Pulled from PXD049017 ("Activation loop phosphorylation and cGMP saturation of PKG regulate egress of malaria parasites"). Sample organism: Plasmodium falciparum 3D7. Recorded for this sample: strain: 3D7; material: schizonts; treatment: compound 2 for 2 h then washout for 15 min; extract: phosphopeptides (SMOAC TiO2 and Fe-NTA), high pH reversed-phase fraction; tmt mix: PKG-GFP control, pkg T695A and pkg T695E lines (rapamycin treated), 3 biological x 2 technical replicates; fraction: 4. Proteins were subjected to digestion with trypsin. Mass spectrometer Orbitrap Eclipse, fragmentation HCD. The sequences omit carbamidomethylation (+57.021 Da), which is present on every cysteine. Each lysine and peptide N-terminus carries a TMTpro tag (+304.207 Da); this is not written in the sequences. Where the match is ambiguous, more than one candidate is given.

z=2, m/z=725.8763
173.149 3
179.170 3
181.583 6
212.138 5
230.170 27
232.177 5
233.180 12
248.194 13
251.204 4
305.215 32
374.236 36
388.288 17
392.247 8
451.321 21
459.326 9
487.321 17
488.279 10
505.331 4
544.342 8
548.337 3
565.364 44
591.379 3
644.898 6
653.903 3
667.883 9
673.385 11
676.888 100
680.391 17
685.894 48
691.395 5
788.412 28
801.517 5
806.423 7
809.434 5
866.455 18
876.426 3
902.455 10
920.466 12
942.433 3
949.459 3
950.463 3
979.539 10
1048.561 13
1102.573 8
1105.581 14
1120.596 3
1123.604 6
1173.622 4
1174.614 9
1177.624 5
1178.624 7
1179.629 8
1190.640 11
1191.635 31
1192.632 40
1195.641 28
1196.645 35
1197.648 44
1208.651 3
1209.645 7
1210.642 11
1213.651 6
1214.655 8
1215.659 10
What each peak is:
* 305.215 = intact tag
* 451.321 = y1
* 487.321 = b2-H3PO4
* 544.342 = b3-H3PO4
* 548.337 = y2-NH3
* 565.364 = y2
* 673.385 = b4-H3PO4
* 676.888 = precursor-H3PO4++
* 680.391 = y3
* 788.412 = b5-H3PO4
* 809.434 = y4
* 866.455 = y5
* 902.455 = b6-H3PO4
* 979.539 = y6
Candidate: S(ph)LGEDNK (confidence 0.99)
Modified residues: phosphorylation on S1
Elemental formula: C46[13C]14H102N11[15N]4O23P
Calculated mass: 1449.7362 Da
Precursor error: +1.3 ppm
Matched intensity: 36%
Bond coverage: 6 of 6
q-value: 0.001
Source protein: RNA-binding protein musashi, putative (PF3D7_0916700, Q8I2Y5)
Species: Plasmodium falciparum
Measured neutral mass: 1449.738 Da
Order taken from the database: none